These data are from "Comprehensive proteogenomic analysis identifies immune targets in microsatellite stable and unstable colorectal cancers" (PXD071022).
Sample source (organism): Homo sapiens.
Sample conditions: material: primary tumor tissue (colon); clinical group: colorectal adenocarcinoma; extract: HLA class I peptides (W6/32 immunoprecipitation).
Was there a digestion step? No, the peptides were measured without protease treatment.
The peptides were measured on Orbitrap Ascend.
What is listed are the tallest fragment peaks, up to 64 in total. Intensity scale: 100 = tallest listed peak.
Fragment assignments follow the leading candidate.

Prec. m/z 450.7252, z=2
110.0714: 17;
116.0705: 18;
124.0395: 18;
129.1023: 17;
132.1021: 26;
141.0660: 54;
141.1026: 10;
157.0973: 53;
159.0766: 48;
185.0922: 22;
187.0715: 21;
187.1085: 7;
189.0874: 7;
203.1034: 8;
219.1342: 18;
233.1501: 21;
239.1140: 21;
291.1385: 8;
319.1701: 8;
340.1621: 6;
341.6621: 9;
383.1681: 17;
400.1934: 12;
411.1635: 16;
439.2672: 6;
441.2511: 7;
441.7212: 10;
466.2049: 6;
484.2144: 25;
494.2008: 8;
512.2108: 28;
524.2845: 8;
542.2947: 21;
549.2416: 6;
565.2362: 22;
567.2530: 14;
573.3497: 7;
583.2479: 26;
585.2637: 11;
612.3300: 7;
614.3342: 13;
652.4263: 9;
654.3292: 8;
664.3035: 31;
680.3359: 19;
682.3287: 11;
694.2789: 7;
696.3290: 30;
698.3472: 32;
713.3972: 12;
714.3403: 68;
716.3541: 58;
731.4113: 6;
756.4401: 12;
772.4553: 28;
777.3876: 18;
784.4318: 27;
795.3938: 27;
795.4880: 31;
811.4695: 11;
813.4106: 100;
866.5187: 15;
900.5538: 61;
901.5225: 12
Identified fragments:
110.0714,imm H
132.1021,y1
157.0973,a2
185.0922,b2
233.1501,y2
340.1621,internal-THT
383.1681,internal-GSTH
441.7212,prec-H2O^2
549.2416,b6-H2O
567.2530,b6
698.3472,y7-H2O
716.3541,y7
795.3938,y8-H2O
813.4106,y8
Matches:
* SPGSTHTTL | good, 95%
Modifications: none
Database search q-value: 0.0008
Protein match: Mucin-12 (MUC12, Q9UKN1)
Order taken from the database: G3-H6